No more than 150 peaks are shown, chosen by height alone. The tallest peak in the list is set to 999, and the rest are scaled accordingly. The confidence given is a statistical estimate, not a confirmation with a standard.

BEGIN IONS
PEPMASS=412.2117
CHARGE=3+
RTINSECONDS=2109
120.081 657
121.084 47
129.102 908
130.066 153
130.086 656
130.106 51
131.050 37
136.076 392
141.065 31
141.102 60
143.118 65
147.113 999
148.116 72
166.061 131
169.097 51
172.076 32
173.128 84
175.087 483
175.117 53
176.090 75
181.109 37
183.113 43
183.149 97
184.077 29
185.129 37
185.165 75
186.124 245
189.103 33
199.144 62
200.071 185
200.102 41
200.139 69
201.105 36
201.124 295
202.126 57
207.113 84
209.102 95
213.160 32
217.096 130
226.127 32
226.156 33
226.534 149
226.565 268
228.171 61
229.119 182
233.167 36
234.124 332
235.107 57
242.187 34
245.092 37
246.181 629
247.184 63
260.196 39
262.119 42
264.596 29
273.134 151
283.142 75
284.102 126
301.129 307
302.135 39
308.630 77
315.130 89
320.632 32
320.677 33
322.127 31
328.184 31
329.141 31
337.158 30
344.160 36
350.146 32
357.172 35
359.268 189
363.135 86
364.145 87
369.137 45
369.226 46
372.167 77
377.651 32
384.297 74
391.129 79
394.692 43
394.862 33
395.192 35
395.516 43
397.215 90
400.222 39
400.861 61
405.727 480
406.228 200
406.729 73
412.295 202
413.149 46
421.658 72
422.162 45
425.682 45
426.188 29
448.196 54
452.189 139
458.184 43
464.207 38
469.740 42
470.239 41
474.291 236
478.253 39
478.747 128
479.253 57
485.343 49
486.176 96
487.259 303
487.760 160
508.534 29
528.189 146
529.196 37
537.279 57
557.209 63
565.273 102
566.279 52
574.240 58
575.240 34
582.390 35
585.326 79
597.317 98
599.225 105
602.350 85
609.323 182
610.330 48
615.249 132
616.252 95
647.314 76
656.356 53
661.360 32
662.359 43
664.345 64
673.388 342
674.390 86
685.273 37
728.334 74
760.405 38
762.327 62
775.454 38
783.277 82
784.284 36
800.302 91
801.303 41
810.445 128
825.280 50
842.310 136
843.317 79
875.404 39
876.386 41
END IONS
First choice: NFYHAQDIVK
Confidence: secure
Modified residues: none
Molecular formula: C57H83N15O16
Intensity explained: 56%
Bonds covered: 8 of 9
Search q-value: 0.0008
Source protein: NAD(FAD)-dependent dehydrogenase (Ferpe_0639, H9UB75)
Protein's organism: Fervidobacterium pennivorans
Neutral mass: 1233.613 Da
Stretches of unproven order: N1-F2
Ions assigned: 147.113: y1 | 246.181: y2 | 359.268: y3 | 474.291: y4 | 602.350: y5 | 673.388: y6 | 810.445: y7 | 405.727: y7(2+) | 487.259: y8(2+) | 262.119: b2 | 129.102: y1-H2O | 130.086: y1-NH3 | 228.171: y2-H2O | 585.326: y5-NH3 | 656.356: y6-NH3 | 397.215: y7-NH3(2+) | 478.253: y8-H2O(2+) | 478.747: y8-NH3(2+) | 245.092: b2-NH3 | 308.630: b5-NH3(2+) | 372.167: b6-H2O(2+) | 234.124: a2 | 181.109: int. HA-CO | 185.165: int. IV-CO | 200.102: int. AQ | 201.124: int. DI-CO | 209.102: int. HA | 213.160: int. IV | 229.119: int. DI | 273.134: int. YH-CO | 301.129: int. YH | 315.130: int. AQD | 448.196: int. FYH | 452.189: int. HAQD | 120.081: F immonium | 136.076: Y immonium | 121.084: F immonium M+1 | 130.106: y1-H2O M+1 | 148.116: y1 M+1 | 202.126: int. DI-CO M+1 | 247.184: y2 M+1 | 302.135: int. YH M+1 | 406.228: y7(2+) M+1 | 406.729: y7(2+) M+2 | 479.253: y8-NH3(2+) M+1 | 487.760: y8(2+) M+1 | 674.390: y6 M+1

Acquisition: The analysed material came from Fervidobacterium pennivorans DSM 9078. The study asks which enzymes the thermophilic anaerobe Fervidobacterium pennivorans DSM 9078 uses to degrade chicken feather keratin. Cells were grown with feather or glucose as the sole carbon source, and both the cellular proteome and the exoproteome were analysed by label-free shotgun proteomics. Experimental condition: strain: DSM 9078; genome: CP003260. Cleaved with trypsin. What were the spectra measured on? Orbitrap Exploris 480.